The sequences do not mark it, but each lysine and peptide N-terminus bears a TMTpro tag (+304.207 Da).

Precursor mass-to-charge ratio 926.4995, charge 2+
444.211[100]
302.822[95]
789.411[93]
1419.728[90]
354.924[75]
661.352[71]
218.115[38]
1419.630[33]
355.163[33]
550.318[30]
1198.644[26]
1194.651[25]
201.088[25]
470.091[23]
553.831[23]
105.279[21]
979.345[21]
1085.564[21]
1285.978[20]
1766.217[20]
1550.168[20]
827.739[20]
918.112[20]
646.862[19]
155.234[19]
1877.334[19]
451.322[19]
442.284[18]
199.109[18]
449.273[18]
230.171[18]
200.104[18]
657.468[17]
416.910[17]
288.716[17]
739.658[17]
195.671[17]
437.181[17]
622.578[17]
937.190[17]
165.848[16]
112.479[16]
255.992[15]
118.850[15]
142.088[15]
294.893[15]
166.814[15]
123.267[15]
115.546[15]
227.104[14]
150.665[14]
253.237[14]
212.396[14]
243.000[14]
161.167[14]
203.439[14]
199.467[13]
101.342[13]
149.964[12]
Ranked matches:
- GSPDQPQALPLPEQA (secure)
Bonds covered: 7 of 14
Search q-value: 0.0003
Protein: Apolipoprotein A-IV (Apoa4, P06728)
Precursor neutral mass: 1850.984 Da
Ion assignments: 200.104 [y2-H2O], 201.088 [y2-NH3], 218.115 [y2], 355.163 [internal PEQ], 444.211 [y4], 449.273 [b2], 661.352 [b4], 789.411 [b5], 1085.564 [b8], 1198.644 [b9]

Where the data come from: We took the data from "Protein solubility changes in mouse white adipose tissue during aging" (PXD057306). The sample under study is from Mus musculus. Proteolytic enzyme: trypsin. Note that the data were acquired on Q Exactive HF with HCD fragmentation.